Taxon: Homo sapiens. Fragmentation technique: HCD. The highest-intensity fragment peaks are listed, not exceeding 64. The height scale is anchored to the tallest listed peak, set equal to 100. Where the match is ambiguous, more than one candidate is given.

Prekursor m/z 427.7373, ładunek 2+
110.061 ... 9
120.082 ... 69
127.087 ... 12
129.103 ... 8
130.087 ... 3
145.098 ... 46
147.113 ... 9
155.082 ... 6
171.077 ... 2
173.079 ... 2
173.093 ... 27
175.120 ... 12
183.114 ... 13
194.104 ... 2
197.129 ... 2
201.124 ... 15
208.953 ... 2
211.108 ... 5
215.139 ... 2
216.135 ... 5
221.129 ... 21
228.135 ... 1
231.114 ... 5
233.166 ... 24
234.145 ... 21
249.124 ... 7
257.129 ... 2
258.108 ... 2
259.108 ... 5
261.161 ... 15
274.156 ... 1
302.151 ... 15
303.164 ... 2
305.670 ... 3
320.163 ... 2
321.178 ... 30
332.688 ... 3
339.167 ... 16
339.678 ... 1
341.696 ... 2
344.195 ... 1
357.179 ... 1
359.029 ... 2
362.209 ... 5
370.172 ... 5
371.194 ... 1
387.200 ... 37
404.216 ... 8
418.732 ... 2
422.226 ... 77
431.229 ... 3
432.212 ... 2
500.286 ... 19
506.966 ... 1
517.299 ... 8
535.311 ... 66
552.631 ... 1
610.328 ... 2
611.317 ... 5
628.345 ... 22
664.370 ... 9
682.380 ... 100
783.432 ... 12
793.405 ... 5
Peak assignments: y1 +K = 147.113 | y2 +S = 234.145 | y3 +S = 321.178 | y4 +T = 422.226 | y5 +L = 535.311 | y6 +F = 682.380 | y6 2+ = 341.696 | y7 +T = 783.432 | b2 +AT = 173.093 | b3 +F = 320.163 | y1-H2O = 129.103 | y1-NH3 = 130.087 | y2-H2O = 216.135 | y3-H2O = 303.164 | y4-H2O = 404.216 | y5-H2O = 517.299 | y6-H2O = 664.370 | y6-H2O 2+ = 332.688 | b2-H2O = 155.082 | b3-H2O = 302.151 | a2 = 145.098 | precursor-H2O 2+ = 418.732 | int(LT-H2O) = 197.129 | int(LT) = 215.139 | int(TF-CO) = 221.129 | int(TF-H2O) = 231.114 | int(FL-CO) = 233.166 | int(TF) = 249.124 | int(FL) = 261.161 | int(TFL-H2O) = 344.195 | int(TFL) = 362.209 | imm F = 120.082
Candidate sequences: {"ATFLTSSK": "99%"}
Precursor error: +6.4 ppm
Explained intensity: 74%
Backbone bonds with an ion: 7 of 7
Protein match: Uncharacterized protein C1orf105 (C1orf105, O95561)
Organism: Homo sapiens
Neutral mass: 853.460 Da
Residues the ladder does not order: none